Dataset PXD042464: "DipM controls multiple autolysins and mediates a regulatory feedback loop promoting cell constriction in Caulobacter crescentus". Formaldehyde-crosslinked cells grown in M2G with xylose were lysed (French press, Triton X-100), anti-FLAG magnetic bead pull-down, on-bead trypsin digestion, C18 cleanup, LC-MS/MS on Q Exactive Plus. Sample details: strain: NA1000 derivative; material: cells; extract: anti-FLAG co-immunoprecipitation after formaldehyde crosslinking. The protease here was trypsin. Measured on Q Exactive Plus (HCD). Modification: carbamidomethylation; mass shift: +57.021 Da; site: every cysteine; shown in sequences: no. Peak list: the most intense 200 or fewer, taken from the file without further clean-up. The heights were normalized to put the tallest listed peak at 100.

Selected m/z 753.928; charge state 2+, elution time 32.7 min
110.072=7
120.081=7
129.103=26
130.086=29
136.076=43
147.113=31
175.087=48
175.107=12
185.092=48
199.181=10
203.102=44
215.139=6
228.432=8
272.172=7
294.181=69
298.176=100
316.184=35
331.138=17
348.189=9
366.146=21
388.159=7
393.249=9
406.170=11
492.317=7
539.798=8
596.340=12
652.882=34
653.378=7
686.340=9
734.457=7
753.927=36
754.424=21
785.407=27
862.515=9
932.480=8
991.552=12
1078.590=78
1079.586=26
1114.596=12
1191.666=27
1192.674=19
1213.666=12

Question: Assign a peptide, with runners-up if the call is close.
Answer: TTLLSEQNKVVFK (0.99)

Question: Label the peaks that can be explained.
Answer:
- 298.176: b_3-H2O+
- 1078.590: y_9+
- 294.181: y_2+
- 185.092: b_2-H2O+
- 203.102: b_2+
- 753.927: p++
- 316.184: b_3+
- 652.882: y_11++
- 147.113: y_1+
- 130.086: y_1-NH3+
- 1191.666: y_10+
- 129.103: y_1-H2O+
- 1079.586: y_9+ M+1
- 754.424: p++ M+1
- 1192.674: y_10+ M+1
- 175.107: a_2+
- 1213.666: b_11+
- 1114.596: b_10+
- 596.340: y_10++
- 991.552: y_8+
- 862.515: y_7+
- 393.249: y_3+
- 539.798: y_9++
- 734.457: y_6+
- 492.317: y_4+
- 120.081: Imm-F
- 215.139: int(TL)